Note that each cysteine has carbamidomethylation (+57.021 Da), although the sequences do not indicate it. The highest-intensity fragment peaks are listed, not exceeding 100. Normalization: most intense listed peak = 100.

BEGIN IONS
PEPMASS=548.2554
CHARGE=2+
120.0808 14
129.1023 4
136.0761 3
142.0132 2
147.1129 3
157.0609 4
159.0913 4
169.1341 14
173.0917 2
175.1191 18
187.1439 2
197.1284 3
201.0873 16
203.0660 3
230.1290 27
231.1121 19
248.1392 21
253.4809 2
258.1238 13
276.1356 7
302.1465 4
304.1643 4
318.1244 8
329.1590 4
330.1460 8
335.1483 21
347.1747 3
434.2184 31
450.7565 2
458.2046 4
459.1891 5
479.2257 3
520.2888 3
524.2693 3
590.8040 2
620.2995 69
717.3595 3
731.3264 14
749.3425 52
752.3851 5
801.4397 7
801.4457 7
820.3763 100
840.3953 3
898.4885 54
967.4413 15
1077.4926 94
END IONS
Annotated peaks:
immonium F: 120.08
immonium W: 159.09
internal AE-CO: 173.09
y1: 175.12
internal AE: 201.09
a2: 248.14
b2-H2O: 258.12
b2: 276.14
y2-NH3: 318.12
b3-H2O: 329.16
b3-NH3: 330.15
y2: 335.15
b3: 347.17
y3: 434.22
b4-H2O: 458.20
b4-NH3: 459.19
y4: 620.30
y5-H2O: 731.33
y5: 749.34
y6: 820.38
y7: 967.44
Candidate sequences:
1. QFAEWVCR	high, 99%
Molecular formula: C49H70N14O13S
Calculated monoisotopic mass: 1094.4967 Da
Intensity explained: 61%
Cleavages seen: 7 of 7
Residues whose order the peaks leave open: none

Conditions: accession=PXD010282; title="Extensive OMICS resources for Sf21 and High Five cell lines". The study covers Spodoptera frugiperda and Trichoplusia ni. The sample: strain: High Five; material: cells; extract: tryptic peptides, high pH reversed-phase prefractionated; method: MaxQuant Andromeda peak list, HCD FTMS. The protease here was trypsin. Multiply charged fragments may be listed at their singly charged m/z, since the data were charge-deconvoluted.